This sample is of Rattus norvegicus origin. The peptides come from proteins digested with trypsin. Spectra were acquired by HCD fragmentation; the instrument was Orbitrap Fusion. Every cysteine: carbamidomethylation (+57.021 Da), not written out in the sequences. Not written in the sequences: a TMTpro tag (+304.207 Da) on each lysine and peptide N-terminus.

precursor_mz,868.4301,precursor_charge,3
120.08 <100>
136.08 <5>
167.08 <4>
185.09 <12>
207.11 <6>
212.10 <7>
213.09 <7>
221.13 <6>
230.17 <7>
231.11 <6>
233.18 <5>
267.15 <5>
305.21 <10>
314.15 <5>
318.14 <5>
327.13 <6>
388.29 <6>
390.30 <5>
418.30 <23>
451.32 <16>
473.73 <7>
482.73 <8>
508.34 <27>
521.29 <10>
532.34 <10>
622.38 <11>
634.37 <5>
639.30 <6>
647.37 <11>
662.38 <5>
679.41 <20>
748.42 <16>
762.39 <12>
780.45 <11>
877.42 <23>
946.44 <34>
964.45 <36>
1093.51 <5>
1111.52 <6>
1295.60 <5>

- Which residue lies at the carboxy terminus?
  Residue: lysine (K).

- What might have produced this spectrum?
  {"INDDDSFTTFFSETGNGK": "99%"}

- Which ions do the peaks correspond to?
  F immonium = 120.08, cleaved tag = 305.21, a1 = 390.30, b1 = 418.30, y1 = 451.32, y2 = 508.34, b2 = 532.34, y3 = 622.38, b3 = 647.37, y4-NH3 = 662.38, y4 = 679.41, b4 = 762.39, y5 = 780.45, b5 = 877.42, b6-H2O = 946.44, b6 = 964.45, b7 = 1111.52, b9-H2O = 1295.60

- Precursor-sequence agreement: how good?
  The deviation from the calculated m/z of 868.4301 is 0.0 ppm.

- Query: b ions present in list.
  b1, b2, b3, b4, b5, b6 and b7.

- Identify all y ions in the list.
  y1, y2, y3, y4 and y5.

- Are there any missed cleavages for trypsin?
  No site was missed.